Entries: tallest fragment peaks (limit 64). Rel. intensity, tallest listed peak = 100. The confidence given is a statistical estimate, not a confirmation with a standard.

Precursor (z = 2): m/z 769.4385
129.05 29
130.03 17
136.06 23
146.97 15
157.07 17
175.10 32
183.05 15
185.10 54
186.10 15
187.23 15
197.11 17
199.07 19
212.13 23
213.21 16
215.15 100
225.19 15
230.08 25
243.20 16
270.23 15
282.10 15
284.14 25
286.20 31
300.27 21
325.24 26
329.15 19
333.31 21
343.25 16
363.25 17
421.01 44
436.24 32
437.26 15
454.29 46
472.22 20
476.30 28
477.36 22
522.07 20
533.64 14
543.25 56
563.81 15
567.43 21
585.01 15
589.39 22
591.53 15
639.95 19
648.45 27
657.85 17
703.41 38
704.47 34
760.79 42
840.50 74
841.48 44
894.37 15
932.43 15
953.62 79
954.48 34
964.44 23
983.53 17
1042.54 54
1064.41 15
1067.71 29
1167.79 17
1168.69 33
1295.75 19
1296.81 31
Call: EIGATIIHNLITSR 99%
Formula: C67H116N20O21
Calculated mass: 1536.8624 Da
Explained intensity: 46%
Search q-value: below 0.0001
Protein's organism: Mycolicibacterium smegmatis
Peaks accounted for: 175.10 is y(1); 363.25 is y(3); 476.30 is y(4); 589.39 is y(5); 703.41 is y(6); 840.50 is y(7); 421.01 is y(7) 2+; 953.62 is y(8); 1167.79 is y(10); 1295.75 is y(12); 648.45 is y(12) 2+; 243.20 is b(2); 300.27 is b(3); 472.22 is b(5); 157.07 is y(1)-H2O; 225.19 is b(2)-H2O; 282.10 is b(3)-H2O; 454.29 is b(5)-H2O; 932.43 is b(9)-NH3; 215.15 is a(2); 343.25 is a(4); 760.79 is parent-H2O 2+; 841.48 is y(7) isotope; 954.48 is y(8) isotope

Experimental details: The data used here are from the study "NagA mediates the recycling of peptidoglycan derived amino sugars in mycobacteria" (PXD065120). The material is from Mycolicibacterium smegmatis. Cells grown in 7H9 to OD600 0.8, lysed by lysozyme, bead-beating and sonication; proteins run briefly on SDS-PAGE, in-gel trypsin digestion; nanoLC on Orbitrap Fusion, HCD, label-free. Conditions of this sample: material: whole cells; medium: Middlebrook 7H9; time: mid-exponential phase (OD600 0.8); genotype: nagA deletion mutant. enzyme=trypsin. Run on Orbitrap Fusion. Low-resolution MS/MS; allow 0.5 m/z on fragment masses.